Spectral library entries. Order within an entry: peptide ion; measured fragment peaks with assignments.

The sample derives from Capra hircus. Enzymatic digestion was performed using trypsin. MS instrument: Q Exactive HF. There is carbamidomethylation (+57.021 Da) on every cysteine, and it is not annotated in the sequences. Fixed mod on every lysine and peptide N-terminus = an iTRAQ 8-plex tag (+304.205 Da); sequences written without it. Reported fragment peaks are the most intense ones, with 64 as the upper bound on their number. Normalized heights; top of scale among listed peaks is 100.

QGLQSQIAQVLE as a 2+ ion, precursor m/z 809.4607
<peaks>
946.520 → 100 <b6>
731.432 → 55 <b4>
603.375 → 53 <b3>
433.269 → 46 <b1>
101.071 → 34 <imm. Q>
1130.661 → 33 <b8>
490.290 → 32 <b2>
110.072 → 27
219.193 → 27
928.513 → 26 <b6-18>
530.306 → 22
145.100 → 21
400.731 → 20
136.076 → 20
216.098 → 20
451.312 → 19
409.736 → 18
261.146 → 18 <y2>
203.184 → 18
302.190 → 18
200.103 → 18
366.220 → 16
918.522 → 16 <a6>
305.208 → 16
201.181 → 16
147.110 → 15
198.089 → 15
141.092 → 15
185.164 → 15
575.375 → 15 <a3>
205.191 → 15
464.759 → 14
223.200 → 14
299.173 → 14 <int(GLQ)>
148.060 → 13 <y1>
159.104 → 13
1059.609 → 12 <b7>
221.195 → 11
227.435 → 10
227.411 → 10
200.140 → 9
313.189 → 9 <int(QIA)>
514.255 → 9
323.216 → 9
175.119 → 9
213.158 → 9
929.502 → 8 <b6-17>
818.461 → 8 <b5>
165.118 → 8
163.112 → 8
549.002 → 8
1409.749 → 8
127.087 → 8
473.762 → 8
168.094 → 7
132.445 → 7
591.282 → 7
226.906 → 7
191.105 → 7
</peaks>
Confidence: almost certain, 99%

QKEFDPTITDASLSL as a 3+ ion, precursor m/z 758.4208
<peaks>
628.856 → 100 <b5^2>
219.134 → 26 <y2>
718.900 → 26 <b7-18^2>
727.905 → 18 <b7^2>
173.129 → 18
132.102 → 16 <y1>
433.273 → 15 <b1>
497.808 → 14 <b3^2>
1256.706 → 11 <b5>
571.343 → 10 <b4^2>
201.124 → 10 <y2-18>
219.193 → 10
201.182 → 10
952.500 → 10
217.082 → 9 <int(TD)>
892.988 → 9 <b10^2+i>
705.895 → 8
892.489 → 7 <b10^2>
147.109 → 6
1038.526 → 6
221.194 → 5
203.184 → 5
145.101 → 5
557.344 → 5
181.097 → 5 <int(PT-18)>
713.907 → 4
628.356 → 4
199.108 → 4 <int(PT)>
305.208 → 4
159.076 → 4 <int(AS)>
677.386 → 4 <b6^2>
770.956 → 4
619.850 → 4 <b5-18^2>
784.948 → 3 <b8^2+i>
1036.503 → 3
770.450 → 3
528.268 → 3 <int(PTITD)>
357.140 → 3
824.433 → 3
1114.607 → 3
143.108 → 3
171.113 → 3 <int(PT-28)>
775.442 → 3 <b8-18^2>
155.118 → 3
256.093 → 3
296.124 → 3
189.087 → 3 <int(TD-28)>
141.093 → 3
395.229 → 2
163.111 → 2
433.788 → 2
294.181 → 2
784.449 → 2 <b8^2>
826.460 → 2 <b9-17^2>
994.602 → 2 <b3>
825.969 → 2 <b9-18^2>
483.807 → 2
865.559 → 2 <b2>
434.268 → 2
205.191 → 2
288.118 → 2 <int(TDA)>
510.254 → 2
935.487 → 2
187.145 → 2
</peaks>
Confidence: almost certain, 99%

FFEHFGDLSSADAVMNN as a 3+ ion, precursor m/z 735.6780
<peaks>
592.786 → 100 <b7^2>
110.071 → 74 <imm. H>
728.391 → 50 <b3>
104.053 → 43 <imm. M>
201.182 → 37
230.077 → 36 <y2-17>
433.228 → 32 <b4^2>
829.392 → 32 <b12^2>
683.841 → 26 <b9-18^2>
865.443 → 25 <b4>
133.061 → 23 <y1>
247.104 → 23 <y2>
452.281 → 22 <b1>
649.332 → 21 <b8^2>
136.076 → 19
320.126 → 19 <int(FGD)>
305.210 → 18 <tag ion>
219.193 → 18
535.277 → 17 <b6^2>
727.352 → 16 <b10-18^2>
213.051 → 16
718.841 → 15
718.352 → 15
506.762 → 14 <b5^2>
188.068 → 14
221.193 → 14
418.294 → 13
203.184 → 13
1184.581 → 13 <b7>
288.203 → 12
145.101 → 12
227.415 → 11
187.073 → 11 <int(AD)>
223.201 → 11
592.286 → 11
599.343 → 10 <b2>
855.403 → 10
205.190 → 10
451.316 → 10
101.071 → 9
177.369 → 9
159.078 → 9 <int(SA)>
692.990 → 8
175.120 → 8
136.479 → 8
</peaks>
Confidence: almost certain, 99%

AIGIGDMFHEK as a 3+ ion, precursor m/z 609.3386
<peaks>
110.071 → 100 <imm. H>
376.248 → 53 <b1>
201.183 → 41
831.486 → 37 <b6>
546.353 → 30 <b3>
451.316 → 28 <y1>
580.359 → 27 <y2>
219.193 → 23
147.107 → 22
104.053 → 22 <imm. M>
359.213 → 18 <y3^2>
141.103 → 17
489.333 → 17 <b2>
165.118 → 15
717.419 → 14 <y3>
305.211 → 12 <tag ion>
962.527 → 10 <b7>
267.109 → 8 <int(HE)>
203.184 → 7
143.118 → 7 <int(IG-28)>
285.137 → 7
562.348 → 7 <y2-18>
145.101 → 7
659.437 → 6 <b4>
163.111 → 6
461.338 → 6 <a2>
171.113 → 6 <int(IG)>
239.114 → 5 <int(HE-28)>
143.103 → 5
348.253 → 5 <a1>
221.194 → 5
242.149 → 4
304.229 → 4
499.232 → 4
157.134 → 4
1109.593 → 4 <b8>
343.160 → 4 <int(GIGD)>
159.104 → 4
257.139 → 3
716.479 → 3
864.508 → 3
205.191 → 3
249.101 → 3
631.458 → 3
362.180 → 3
243.156 → 3
175.120 → 3
129.102 → 3
136.076 → 3
660.455 → 3
215.122 → 2
1081.646 → 2
413.222 → 2
132.075 → 2
341.205 → 2
138.066 → 2
236.156 → 2
733.506 → 2
157.098 → 2
934.564 → 2
258.147 → 2
102.055 → 2 <imm. E>
328.173 → 2
185.129 → 2
</peaks>
Confidence: almost certain, 99%